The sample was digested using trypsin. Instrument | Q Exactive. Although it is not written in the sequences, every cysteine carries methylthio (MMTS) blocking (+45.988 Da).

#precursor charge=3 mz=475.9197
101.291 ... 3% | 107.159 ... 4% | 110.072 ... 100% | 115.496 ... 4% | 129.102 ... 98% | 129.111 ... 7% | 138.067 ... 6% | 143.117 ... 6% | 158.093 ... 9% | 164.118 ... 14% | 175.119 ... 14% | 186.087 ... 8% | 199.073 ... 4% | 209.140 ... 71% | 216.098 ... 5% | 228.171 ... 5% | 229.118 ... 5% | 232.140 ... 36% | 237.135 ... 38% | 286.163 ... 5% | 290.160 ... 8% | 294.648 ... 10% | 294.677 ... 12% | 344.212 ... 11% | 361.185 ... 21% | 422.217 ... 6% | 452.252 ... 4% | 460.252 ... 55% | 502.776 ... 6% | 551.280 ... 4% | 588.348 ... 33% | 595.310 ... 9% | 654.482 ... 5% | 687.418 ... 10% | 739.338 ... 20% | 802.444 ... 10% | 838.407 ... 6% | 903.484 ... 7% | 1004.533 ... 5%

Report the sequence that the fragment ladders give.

At charge 3+, a precursor m/z of 475.9197 gives a neutral mass of 1424.737 Da.

y-ion series, C-terminus onward, starting at 19.018 (water plus a proton):
y1 175.119: +156.101 = R
y2 232.140: +57.021 = G
y3 361.185: +129.045 = E
y4 460.252: +99.067 = V
y5 588.348: +128.096 = K
y6 687.418: +99.070 = V
y7 802.444: +115.026 = D
y8 903.484: +101.040 = T
y9 1004.533: +101.049 = T
MH+ minus the last y ion: 421.21 = a stretch that the mass alone does not identify

b ions, from the N-terminus, starting at a proton (1.007):
b2 237.135: +236.128 = a mass that would fit H + V
b4 422.217: +185.082 = a mass that would fit A + N, or G + Q
b ion 739.338: +317.121 = a mass that would fit M + W
b ion 838.407: +99.069 = V

Partial sequence: <gap 236.128><gap 185.082>TTDVKVEGR.

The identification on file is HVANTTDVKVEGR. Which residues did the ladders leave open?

236.128 Da is HV, whose residues add up to 236.127.
185.082 Da is AN, whose residues add up to 185.080.
Peptide mass: 1424.737 Da (calculated).

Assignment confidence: 99%
Peak labels:
- 175.119: y1+ +R
- 232.140: y2+ +G
- 361.185: y3+ +E
- 460.252: y4+ +V
- 588.348: y5+ +K
- 294.677: y5++
- 687.418: y6+ +V
- 344.212: y6++
- 802.444: y7+ +D
- 903.484: y8+ +T
- 452.252: y8++
- 1004.533: y9+ +T
- 502.776: y9++
- 595.310: y11++ +AN
- 237.135: b2+ +HV
- 422.217: b4+ +AN
- 739.338: b7+ +TTD
- 838.407: b8+ +V
- 158.093: y1-NH3+
- 286.163: y5-NH3++
- 551.280: y10-NH3++
- 290.160: b3-H2O+
- 209.140: a2+
- 186.087: internal AN
- 216.098: internal NT
- 228.171: internal VK
- 229.118: internal VE
- 110.072: immonium H